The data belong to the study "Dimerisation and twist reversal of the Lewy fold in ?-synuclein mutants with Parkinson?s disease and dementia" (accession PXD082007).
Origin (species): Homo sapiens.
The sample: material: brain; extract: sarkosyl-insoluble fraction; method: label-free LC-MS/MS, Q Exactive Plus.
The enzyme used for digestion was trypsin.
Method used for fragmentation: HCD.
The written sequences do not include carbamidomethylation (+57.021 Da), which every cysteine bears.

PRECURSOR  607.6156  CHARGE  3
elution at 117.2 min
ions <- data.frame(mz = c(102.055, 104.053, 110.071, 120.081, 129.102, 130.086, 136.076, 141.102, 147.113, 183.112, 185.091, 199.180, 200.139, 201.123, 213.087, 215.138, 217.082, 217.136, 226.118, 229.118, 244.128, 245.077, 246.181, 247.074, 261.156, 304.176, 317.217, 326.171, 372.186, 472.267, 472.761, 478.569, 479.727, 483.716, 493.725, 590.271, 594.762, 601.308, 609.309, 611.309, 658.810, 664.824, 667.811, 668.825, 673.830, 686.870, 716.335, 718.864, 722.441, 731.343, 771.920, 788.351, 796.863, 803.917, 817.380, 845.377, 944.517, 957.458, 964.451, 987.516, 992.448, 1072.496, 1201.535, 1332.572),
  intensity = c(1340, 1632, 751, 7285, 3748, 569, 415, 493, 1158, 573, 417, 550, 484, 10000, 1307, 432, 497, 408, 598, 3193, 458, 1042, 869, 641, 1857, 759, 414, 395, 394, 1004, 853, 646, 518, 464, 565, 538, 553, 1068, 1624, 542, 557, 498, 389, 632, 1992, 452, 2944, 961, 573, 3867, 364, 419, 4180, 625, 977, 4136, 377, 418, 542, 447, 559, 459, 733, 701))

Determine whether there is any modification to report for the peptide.
No modifications to list.

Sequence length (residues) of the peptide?
A total of 16 residues.

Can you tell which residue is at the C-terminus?
Residue: lysine (K).

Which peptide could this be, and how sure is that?
DLMDEGTDARDVLENK - near certain, 99%

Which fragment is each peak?
201.123,a2+
796.863,y14++
731.343,y13++
129.102,y1-H2O+
229.118,b2+
673.830,y12++
261.156,y2+
104.053,imm M
609.309,y11++
102.055,imm E
147.113,y1+
245.077,internal DE
472.761,y8++
247.074,internal MD
130.086,y1-NH3+
664.824,y12-H2O++
217.082,internal TD
244.128,y2-NH3+
788.351,y14-NH3++
372.186,y3-H2O+
944.517,y8+

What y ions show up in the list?
y1, y2, y8, y11, y12, y13 and y14.

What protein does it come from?
Dynamin-2 (DNM2, P50570), residues 208 to 223; it is shared, with other genes numbering 2.

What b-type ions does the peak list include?
b2.

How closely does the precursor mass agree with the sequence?
With a calculated m/z of 607.6159, the error comes to -0.5 ppm.